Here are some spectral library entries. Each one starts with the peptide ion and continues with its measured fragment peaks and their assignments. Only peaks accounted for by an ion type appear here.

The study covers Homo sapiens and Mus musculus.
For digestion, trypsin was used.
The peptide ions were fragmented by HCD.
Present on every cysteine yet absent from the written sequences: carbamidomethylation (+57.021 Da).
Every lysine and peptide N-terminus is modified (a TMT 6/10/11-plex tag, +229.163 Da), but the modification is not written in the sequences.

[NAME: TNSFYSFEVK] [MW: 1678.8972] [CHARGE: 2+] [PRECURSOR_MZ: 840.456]
mz|Int.|Annotation
120.080|5|imm(F)
136.075|6|imm(Y)
230.170|100|whole tag
235.108|3|int. SF
303.222|10|a1
331.217|19|b1
376.275|56|y1
417.265|4|a2
445.259|13|b2
475.343|31|y2
504.298|14|a3
514.284|4|b3-H2O
532.293|22|b3
604.384|16|y3
651.366|17|a4
661.350|5|b4-H2O
679.359|28|b4
751.455|13|y4
814.431|7|a5
831.451|12|precursor-H2O++
831.945|16|precursor-NH3++
838.484|26|y5
842.422|23|b5
911.443|6|b6-H2O
929.456|19|b6
1001.545|17|y6
1048.526|6|a7
1058.513|7|b7-H2O
1076.526|9|b7
1148.618|7|y7
1177.568|5|a8
1205.564|35|b8
1235.646|7|y8
1304.633|8|b9
1349.692|7|y9
$$$$
Match confidence: 0.99

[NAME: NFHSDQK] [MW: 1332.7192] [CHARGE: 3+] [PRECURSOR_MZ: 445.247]
mz|Int.|Annotation
110.071|79|imm(H)
120.081|5|imm(F)
230.170|65|whole tag
244.158|4|y2-NH3++
314.674|15|b3++
316.218|9|a1
344.213|76|b1
349.183|4|b4-H2O++
358.190|9|b4++
376.276|42|y1
406.698|12|b5-H2O++
415.704|13|b5++
422.231|4|y5++
439.246|7|precursor-H2O+++
439.578|7|precursor-H2O+++ iso1
463.287|59|a2
486.324|4|y2-H2O
487.309|21|y2-NH3
491.282|100|b2
504.334|39|y2
600.345|8|a3
619.361|19|y3
628.341|8|b3
688.381|4|y4-H2O
706.392|26|y4
830.396|4|b5
$$$$
Match confidence: 0.99

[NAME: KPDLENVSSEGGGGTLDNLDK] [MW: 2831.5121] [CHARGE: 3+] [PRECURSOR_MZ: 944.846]
mz|Int.|Annotation
230.170|86|whole tag
294.217|8|b1++
376.275|99|y1
400.257|84|b3++
456.799|6|b4++
491.302|41|y2
521.320|36|b5++
559.432|13|a1
569.834|6|b6-NH3++
578.342|100|b6++
587.427|55|b1
604.381|24|y3
627.876|28|b7++
662.386|13|b8-H2O++
662.886|17|b8-NH3++
671.391|25|b8++
701.407|7|y4-NH3
705.905|9|b9-H2O++
706.401|12|b9-NH3++
714.911|6|b9++
715.408|7|b9++ iso1
718.428|34|y4
770.416|4|b10-H2O++
770.924|8|b10-NH3++
779.428|8|b10++
799.503|18|b3
807.935|5|b11++
833.454|29|y5
893.462|4|b14++
946.541|14|y6
1041.627|12|b5
1047.577|5|y7
1104.604|6|y8
1155.670|17|b6
1161.633|6|y9
1218.647|7|y10
1275.668|16|y11
1578.789|5|y14
$$$$
Match confidence: 0.99

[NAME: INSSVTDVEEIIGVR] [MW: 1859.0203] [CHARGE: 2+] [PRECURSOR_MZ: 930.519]
mz|Int.|Annotation
158.092|7|y1-NH3
175.118|35|y1
230.170|100|whole tag
257.159|5|y2-NH3
259.092|5|int. EE
314.182|6|y3-NH3
315.259|32|a1
331.212|9|y3
343.254|41|b1
427.266|5|y4-NH3
444.293|9|y4
457.296|17|b2
544.330|12|b3
557.375|18|y5
603.363|4|a4
631.362|15|b4
686.419|18|y6
730.430|14|b5
815.460|6|y7
831.485|6|b6
914.530|28|y8
922.013|18|precursor-NH3++
946.502|31|b7
1130.599|10|y10
1131.604|13|y10 iso1
1174.619|7|b9
1303.665|11|b10
1517.773|9|y14
$$$$
Match confidence: 0.99